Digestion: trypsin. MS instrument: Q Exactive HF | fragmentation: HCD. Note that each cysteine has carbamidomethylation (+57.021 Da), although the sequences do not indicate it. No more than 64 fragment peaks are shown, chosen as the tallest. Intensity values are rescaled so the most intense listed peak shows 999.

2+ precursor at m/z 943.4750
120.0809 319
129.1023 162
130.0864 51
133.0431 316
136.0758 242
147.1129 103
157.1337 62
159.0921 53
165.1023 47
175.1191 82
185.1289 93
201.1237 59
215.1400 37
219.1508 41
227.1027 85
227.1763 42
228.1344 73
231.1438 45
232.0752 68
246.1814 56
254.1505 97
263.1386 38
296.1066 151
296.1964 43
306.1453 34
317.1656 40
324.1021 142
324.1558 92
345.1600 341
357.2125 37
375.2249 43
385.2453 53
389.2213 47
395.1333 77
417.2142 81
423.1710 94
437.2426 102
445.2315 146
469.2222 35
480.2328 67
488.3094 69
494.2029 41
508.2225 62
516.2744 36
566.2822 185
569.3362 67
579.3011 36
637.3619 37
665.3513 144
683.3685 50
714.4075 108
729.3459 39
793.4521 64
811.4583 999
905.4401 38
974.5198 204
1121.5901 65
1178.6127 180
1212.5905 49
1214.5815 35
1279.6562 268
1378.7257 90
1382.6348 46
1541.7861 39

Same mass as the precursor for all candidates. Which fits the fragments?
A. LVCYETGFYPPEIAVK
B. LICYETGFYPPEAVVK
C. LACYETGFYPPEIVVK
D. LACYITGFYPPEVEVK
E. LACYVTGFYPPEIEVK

E, i.e. LACYVTGFYPPEIEVK. Matched fragment ions of the b and y series: 2 for A, 3 for B, 7 for C, 8 for D and 15 for E.

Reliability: very high, 99%
Labelled peaks:
| m/z | ion |
|---|---|
| 147.1129 | y1+ |
| 246.1814 | y2+ |
| 375.2249 | y3+ |
| 488.3094 | y4+ |
| 714.4075 | y6+ |
| 811.4583 | y7+ |
| 974.5198 | y8+ |
| 1121.5901 | y9+ |
| 1178.6127 | y10+ |
| 1279.6562 | y11+ |
| 1378.7257 | y12+ |
| 1541.7861 | y13+ |
| 185.1289 | b2+ |
| 345.1600 | b3+ |
| 508.2225 | b4+ |
| 129.1023 | y1-H2O+ |
| 130.0864 | y1-NH3+ |
| 357.2125 | y3-H2O+ |
| 793.4521 | y7-H2O+ |
| 157.1337 | a2+ |
| 317.1656 | a3+ |
| 201.1237 | int VT |
| 227.1027 | int PE |
| 232.0752 | int AC |
| 263.1386 | int YV |
| 296.1066 | int CY-CO |
| 306.1453 | int TGF |
| 324.1021 | int CY |
| 324.1558 | int PPE |
| 423.1710 | int CYV |
| 437.2426 | int PPEI |
| 566.2822 | int PPEIE |
| 665.3513 | int PPEIEV |
| 120.0809 | imm. F |
| 133.0431 | imm. C(cam) |
| 136.0758 | imm. Y |